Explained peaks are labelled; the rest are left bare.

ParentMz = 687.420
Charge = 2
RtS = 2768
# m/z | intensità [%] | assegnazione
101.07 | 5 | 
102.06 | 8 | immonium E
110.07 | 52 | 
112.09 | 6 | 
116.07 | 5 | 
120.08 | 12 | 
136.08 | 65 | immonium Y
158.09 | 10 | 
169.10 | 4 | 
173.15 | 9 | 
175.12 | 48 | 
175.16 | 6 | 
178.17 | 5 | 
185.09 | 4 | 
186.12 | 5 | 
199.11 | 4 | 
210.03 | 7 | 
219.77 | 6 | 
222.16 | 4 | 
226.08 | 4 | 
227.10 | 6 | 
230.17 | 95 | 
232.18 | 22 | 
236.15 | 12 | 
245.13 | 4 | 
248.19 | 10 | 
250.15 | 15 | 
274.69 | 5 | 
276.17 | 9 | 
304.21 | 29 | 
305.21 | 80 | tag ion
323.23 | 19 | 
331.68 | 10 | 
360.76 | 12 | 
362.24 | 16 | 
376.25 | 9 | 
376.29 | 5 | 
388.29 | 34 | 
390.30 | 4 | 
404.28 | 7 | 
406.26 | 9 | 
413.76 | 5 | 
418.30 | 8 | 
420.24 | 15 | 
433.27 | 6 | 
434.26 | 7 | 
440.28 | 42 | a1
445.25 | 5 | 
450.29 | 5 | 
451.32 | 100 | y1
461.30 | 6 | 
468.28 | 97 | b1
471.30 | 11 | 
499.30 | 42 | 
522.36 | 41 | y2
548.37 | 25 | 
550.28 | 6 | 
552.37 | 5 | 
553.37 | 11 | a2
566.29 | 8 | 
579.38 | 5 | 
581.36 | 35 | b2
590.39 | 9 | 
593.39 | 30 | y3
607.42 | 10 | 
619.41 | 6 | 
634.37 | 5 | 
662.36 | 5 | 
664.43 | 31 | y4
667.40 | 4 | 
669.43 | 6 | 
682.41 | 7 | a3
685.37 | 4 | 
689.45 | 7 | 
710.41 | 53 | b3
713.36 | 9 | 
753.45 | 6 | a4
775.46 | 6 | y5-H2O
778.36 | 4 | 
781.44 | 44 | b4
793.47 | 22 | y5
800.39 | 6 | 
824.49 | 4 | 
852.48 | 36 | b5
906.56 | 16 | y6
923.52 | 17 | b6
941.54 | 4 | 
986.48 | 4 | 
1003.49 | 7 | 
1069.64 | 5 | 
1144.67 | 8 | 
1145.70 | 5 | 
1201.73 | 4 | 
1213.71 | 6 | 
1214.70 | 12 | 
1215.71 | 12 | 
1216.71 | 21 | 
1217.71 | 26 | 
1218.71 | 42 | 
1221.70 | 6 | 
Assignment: [TMTpro]-YIEAAAK[TMTpro] [very high]
Modified residues: a TMTpro tag on the N-terminus and a TMTpro tag on K7; Calculated mass: 1372.8211 Da; Backbone bonds with an ion: 6 of 6; Order taken from the database: none

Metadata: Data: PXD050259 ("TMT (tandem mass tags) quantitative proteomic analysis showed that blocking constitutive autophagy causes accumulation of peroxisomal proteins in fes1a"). The sample was sourced from Arabidopsis thaliana. The sample: material: seedlings; medium: MS solid medium. The protease used was trypsin. The instrument was Q Exactive HF, and the fragmentation method was HCD.